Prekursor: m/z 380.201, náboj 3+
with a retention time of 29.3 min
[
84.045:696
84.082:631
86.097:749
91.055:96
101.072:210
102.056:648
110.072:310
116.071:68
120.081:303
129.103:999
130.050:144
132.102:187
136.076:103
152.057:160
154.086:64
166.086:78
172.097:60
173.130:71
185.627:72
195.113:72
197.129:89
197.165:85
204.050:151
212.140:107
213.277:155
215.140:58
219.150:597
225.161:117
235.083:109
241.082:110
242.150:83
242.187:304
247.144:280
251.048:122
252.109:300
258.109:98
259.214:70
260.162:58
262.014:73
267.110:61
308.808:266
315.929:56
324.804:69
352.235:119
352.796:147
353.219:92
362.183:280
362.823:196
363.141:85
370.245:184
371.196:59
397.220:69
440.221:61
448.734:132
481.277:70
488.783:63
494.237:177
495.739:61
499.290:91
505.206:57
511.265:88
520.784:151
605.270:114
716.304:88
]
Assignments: y1 +L (132.102); y2 +Q (260.162); y3 +H (397.220); y4 +N (511.265); b2 +KL (242.187); b3 +Q (370.245); b3²⁺ (185.627); b4 +E (499.290); b7²⁺ +ENH (440.221); y2-H2O (242.150); y4-NH3 (494.237); b2-NH3 (225.161); b3-H2O (352.235); b3-NH3 (353.219); b4-H2O (481.277); b8-NH3²⁺ (495.739); internal LQE (371.196); immonium E-H2O (84.045); immonium K-NH3 (84.082); immonium L/I (86.097); immonium Q (101.072); immonium E (102.056); immonium H (110.072)
Call: KLQEENHQL
Confidence in the match: confident
Mods: none | Calculated mass: 1137.5778 Da | Bonds covered: 7 of 8 | Source protein: RUN and FYVE domain-containing protein 2 (RUFY2, Q8WXA3) | Residues: 250-258 | Species: Homo sapiens | Observed mass: 1137.581 Da

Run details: Sample source (organism): Homo sapiens. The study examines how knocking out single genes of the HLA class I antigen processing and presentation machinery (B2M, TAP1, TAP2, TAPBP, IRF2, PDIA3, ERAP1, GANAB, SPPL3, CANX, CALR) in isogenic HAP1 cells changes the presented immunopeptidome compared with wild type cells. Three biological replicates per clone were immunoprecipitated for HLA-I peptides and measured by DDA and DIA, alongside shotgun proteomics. Conditions of this sample: strain: HAP1; material: cultured cells; extract: HLA class I immunopeptides (W6/32 immunoprecipitation). Measurement was carried out with no protease digestion. Recorded with HCD fragmentation (instrument: Q Exactive HF).